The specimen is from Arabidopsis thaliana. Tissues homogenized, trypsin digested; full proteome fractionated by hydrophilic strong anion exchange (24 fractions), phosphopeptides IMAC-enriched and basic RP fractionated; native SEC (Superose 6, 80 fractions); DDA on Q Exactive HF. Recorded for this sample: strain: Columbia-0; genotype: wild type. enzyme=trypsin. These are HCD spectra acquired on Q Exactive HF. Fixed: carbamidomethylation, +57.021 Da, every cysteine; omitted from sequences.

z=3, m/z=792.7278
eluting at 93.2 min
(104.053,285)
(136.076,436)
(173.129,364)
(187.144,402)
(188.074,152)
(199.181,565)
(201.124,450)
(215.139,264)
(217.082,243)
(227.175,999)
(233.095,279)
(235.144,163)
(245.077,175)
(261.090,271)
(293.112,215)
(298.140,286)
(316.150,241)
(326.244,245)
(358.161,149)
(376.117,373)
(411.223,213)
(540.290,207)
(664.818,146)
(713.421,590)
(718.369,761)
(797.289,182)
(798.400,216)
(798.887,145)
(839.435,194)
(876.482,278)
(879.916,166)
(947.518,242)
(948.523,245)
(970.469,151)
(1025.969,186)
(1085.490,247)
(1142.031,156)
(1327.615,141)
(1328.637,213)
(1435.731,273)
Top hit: LLVYEYCPNGSLQDALHLDR (0.90)
Modifications: only the fixed ones
Chemical formula: C105H162N28O33S
Theoretical neutral mass: 2375.1580 Da
Precursor mass error: +1.5 ppm
Explained intensity: 35%
Cleavages seen: 6 of 19
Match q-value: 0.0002
Residues the ladder does not order: Y4-E5, Y6-C7, P8-Q13, D14-L16, H17-R20
Fragment ions: 540.290 is y4, 839.435 is y7, 1435.731 is y13, 718.369 is y13++, 879.916 is y15++, 1025.969 is y17++, 227.175 is b2, 326.244 is b3, 199.181 is a2, 136.076 is Imm-Y